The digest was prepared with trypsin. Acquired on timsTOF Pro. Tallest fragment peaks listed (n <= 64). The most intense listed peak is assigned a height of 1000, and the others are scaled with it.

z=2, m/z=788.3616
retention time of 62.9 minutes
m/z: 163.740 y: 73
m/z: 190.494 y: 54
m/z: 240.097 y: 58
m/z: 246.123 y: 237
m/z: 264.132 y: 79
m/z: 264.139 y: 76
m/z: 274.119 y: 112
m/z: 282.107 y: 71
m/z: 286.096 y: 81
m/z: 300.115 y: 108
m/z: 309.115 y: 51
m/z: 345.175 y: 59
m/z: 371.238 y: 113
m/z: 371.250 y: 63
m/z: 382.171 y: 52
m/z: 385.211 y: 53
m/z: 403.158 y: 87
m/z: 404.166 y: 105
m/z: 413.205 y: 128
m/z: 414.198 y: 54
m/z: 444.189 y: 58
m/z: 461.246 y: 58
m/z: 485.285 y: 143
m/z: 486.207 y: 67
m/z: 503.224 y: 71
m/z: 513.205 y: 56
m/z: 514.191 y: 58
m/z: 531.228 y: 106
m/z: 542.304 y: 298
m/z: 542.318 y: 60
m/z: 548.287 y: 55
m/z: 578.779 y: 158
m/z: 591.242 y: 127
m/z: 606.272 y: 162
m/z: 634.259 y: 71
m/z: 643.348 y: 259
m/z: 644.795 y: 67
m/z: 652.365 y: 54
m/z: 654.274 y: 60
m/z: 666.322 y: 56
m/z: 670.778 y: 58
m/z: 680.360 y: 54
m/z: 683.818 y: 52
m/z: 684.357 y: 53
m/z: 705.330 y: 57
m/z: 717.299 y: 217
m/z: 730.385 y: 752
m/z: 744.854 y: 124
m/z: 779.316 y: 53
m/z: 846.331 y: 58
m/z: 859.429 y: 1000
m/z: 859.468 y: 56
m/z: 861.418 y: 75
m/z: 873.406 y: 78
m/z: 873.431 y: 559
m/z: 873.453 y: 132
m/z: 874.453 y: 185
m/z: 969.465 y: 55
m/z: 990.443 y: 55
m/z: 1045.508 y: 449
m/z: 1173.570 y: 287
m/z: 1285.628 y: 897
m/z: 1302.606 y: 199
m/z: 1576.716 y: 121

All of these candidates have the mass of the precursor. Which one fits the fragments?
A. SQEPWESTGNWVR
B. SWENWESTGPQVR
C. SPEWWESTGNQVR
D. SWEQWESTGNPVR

Answer: D

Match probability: 99%
Assignments: 371.238 -> y3, 485.285 -> y4, 542.304 -> y5, 643.348 -> y6, 730.385 -> y7, 859.429 -> y8, 1045.508 -> y9, 1173.570 -> y10, 1302.606 -> y11, 744.854 -> y12^2+, 274.119 -> b2, 403.158 -> b3, 531.228 -> b4, 717.299 -> b5, 846.331 -> b6, 578.779 -> y10-NH3^2+, 513.205 -> b4-H2O, 514.191 -> b4-NH3, 246.123 -> a2, 503.224 -> a4, 444.189 -> WEQ internal